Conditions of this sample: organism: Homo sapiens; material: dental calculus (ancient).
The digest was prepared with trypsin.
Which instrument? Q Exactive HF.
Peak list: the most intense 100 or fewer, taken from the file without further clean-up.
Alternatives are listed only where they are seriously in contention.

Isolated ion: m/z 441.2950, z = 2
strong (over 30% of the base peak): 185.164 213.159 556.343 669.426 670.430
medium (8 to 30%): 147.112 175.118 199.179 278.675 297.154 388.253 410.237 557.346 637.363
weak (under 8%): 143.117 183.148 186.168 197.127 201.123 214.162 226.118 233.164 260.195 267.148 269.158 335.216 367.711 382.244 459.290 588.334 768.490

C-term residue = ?
K (lysine).

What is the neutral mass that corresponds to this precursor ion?
Applying (m/z − 1.00728) × 2 yields 880.575 Da.

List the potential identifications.
LVLPAGALK, probability 99%

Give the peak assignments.
147.11 y1, 185.16 a2, 186.17 a2 iso1, 213.16 b2, 214.16 b2 iso1, 226.12 PAG internal, 260.20 y2, 278.68 y6^2+, 297.15 PAGA internal, 335.22 y7^2+, 388.25 y4, 410.24 PAGAL internal, 459.29 y5, 556.34 y6, 557.35 y6 iso1, 669.43 y7, 670.43 y7 iso1, 768.49 y8

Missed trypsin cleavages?
Missed sites: 0.

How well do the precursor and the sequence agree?
The error is +1.0 ppm relative to the theoretical m/z of 441.2946.

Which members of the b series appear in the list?
b2.